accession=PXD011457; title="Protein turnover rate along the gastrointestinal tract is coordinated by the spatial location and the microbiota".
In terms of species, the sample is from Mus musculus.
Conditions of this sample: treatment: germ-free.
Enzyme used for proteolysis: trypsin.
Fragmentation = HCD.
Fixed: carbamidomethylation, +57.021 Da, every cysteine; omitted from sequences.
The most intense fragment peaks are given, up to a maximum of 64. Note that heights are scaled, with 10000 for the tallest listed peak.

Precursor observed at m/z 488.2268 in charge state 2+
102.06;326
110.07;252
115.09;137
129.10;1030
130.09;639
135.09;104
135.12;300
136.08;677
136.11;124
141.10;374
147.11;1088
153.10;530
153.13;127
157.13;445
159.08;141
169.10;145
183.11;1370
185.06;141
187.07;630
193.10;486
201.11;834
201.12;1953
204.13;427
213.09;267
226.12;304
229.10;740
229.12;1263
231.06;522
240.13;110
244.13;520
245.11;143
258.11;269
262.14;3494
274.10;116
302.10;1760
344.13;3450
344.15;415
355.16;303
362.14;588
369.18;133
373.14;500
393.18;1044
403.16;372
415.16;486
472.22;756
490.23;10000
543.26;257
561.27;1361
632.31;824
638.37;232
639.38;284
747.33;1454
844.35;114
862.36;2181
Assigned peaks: {"147.11": "y1 +K", "262.14": "y2 +D", "393.18": "y3 +M", "490.23": "y4 +P", "561.27": "y5 +A", "632.31": "y6 +A", "747.33": "y7 +D", "862.36": "y8 +D", "229.12": "b2 +ID", "344.15": "b3 +D", "129.10": "y1-H2O", "130.09": "y1-NH3", "244.13": "y2-H2O", "245.11": "y2-NH3", "472.22": "y4-H2O", "543.26": "y5-H2O", "844.35": "y8-H2O", "201.12": "a2", "141.10": "internal AP-CO", "159.08": "internal DA-CO", "169.10": "internal AP", "187.07": "internal DA", "201.11": "internal PM-CO", "229.10": "internal PM", "231.06": "internal DD", "240.13": "internal AAP", "258.11": "internal DAA", "302.10": "internal DDA", "344.13": "internal PMD", "355.16": "internal DAAP", "373.14": "internal DDAA", "415.16": "internal APMD"}
Putative peptide: IDDAAPMDK
Confidence in the match: 0.99
Next best: nothing close
Chemical formula: C40H66N10O16S | Calculated mass: 974.4379 Da | Matched intensity: 83% | Source protein: Alcohol dehydrogenase 6A (class V) (Adh6a, E9Q5Z6) | Protein's organism: Mus musculus | Residues the ladder does not order: none